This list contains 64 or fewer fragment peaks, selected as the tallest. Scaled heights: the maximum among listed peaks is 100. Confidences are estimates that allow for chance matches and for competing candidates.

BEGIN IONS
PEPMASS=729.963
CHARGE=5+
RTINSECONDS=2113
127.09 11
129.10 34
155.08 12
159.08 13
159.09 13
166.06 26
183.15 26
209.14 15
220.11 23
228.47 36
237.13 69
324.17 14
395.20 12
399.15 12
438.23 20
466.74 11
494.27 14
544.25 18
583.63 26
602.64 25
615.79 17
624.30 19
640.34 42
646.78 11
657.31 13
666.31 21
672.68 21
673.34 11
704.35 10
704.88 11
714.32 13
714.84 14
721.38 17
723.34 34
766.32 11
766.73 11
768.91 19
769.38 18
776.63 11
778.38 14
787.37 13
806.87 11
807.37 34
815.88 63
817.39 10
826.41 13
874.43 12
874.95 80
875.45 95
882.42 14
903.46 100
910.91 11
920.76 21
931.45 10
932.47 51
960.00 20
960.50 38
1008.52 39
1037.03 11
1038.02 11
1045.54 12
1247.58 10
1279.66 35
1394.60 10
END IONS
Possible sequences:
1. VHSAVWNGNHGATNQGPLGPDEKPHLGPGPSHQPR	almost certain
Modifications: none; Formula: C158H237N53O48; Monoisotopic mass: 3644.7734 Da; Explained intensity: 73%; Backbone bonds with an ion: 19 of 34; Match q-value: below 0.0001; Source protein: Chromatin remodeling regulator CECR2 (CECR2, Q9BXF3); Residues: 789-823; Species: Homo sapiens; Neutral mass: 3644.779 Da; Order not fixed by the main ion series: V1-H2, W6-A12, E22-K23, P24-H25, P28-G29, P30-R35
Assigned peaks: internal-GP-CO = 127.09, internal-GP = 155.08, internal-SA = 159.08, imm(W) = 159.09, a2 = 209.14, b2 = 237.13, b3 = 324.17, b4 = 395.20, internal-GPDE = 399.15, y8++ = 438.23, y9++ = 466.74, b5 = 494.27, b16+++ = 544.25, y16+++ = 583.63, y17+++ = 602.64, b12++ = 615.79, y12++ = 640.34, b13-H2O++ = 657.31, b13++ = 666.31, y19+++ = 672.68, y6-NH3 = 704.35, y6 = 721.38, b14++ = 723.34, y14++ = 768.91, b15++ = 787.37, b16-H2O++ = 806.87, b16-NH3++ = 807.37, b16++ = 815.88, y15++ = 826.41, y16++ = 874.95, y8 = 875.45, y17++ = 903.46, y9 = 932.47, y18++ = 960.00, y18++ 13C = 960.50, y19++ = 1008.52, y20++ = 1037.03, y10 = 1045.54, y12 = 1279.66

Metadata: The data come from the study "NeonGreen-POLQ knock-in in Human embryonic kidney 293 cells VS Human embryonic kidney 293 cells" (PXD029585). Sample source (organism): Homo sapiens. Sample details: strain: HEK-293T; material: nuclear extract; extract: mNeonGreen-Trap immunoprecipitation. Proteolysis: trypsin. Tandem mass spectra were obtained on Orbitrap Exploris 480 by means of HCD fragmentation.